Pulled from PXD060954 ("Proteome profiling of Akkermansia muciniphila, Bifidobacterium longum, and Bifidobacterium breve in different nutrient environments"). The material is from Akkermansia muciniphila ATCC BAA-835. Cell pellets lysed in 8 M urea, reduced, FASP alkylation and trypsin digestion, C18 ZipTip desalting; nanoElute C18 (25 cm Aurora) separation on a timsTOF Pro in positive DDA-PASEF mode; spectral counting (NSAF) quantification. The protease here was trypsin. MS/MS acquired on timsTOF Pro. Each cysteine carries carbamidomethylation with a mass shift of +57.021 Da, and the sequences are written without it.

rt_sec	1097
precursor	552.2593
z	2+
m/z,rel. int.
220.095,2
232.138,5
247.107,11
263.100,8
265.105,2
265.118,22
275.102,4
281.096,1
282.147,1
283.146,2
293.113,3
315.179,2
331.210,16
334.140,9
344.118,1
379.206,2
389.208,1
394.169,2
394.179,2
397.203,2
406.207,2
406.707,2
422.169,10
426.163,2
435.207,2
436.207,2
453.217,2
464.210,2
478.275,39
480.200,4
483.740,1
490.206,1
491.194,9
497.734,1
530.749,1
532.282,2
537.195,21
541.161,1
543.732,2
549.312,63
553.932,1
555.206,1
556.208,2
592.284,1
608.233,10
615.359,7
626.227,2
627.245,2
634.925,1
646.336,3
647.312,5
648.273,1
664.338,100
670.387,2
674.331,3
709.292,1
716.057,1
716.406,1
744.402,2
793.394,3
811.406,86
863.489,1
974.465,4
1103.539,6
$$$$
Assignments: 232.14 = y2, 263.10 = int FD, 265.12 = a2, 275.10 = b2-18, 293.11 = b2, 331.21 = y3, 334.14 = int FDA, 397.20 = y7-18^2, 406.21 = y7^2, 406.71 = y7^2 13C, 422.17 = b3-18, 426.16 = int YFD, 478.28 = y4, 532.28 = y5-17, 537.20 = b4-18, 549.31 = y5, 555.21 = b4, 608.23 = b5-18, 647.31 = y6-17, 664.34 = y6, 793.39 = y7-18, 811.41 = y7, 974.47 = y8
Suggested sequence: EYFDAFVGR
Reliability: confident, 99%
Modifications: none
Formula: C52H70N12O15
Calculated monoisotopic mass: 1102.5084 Da
Precursor error: -3.9 ppm
Share of listed intensity explained: 81%
Cleavages seen: 7 of 8
Protein: Enterotoxin (Amuc_0216, B2UMB0)
Neutral mass: 1102.504 Da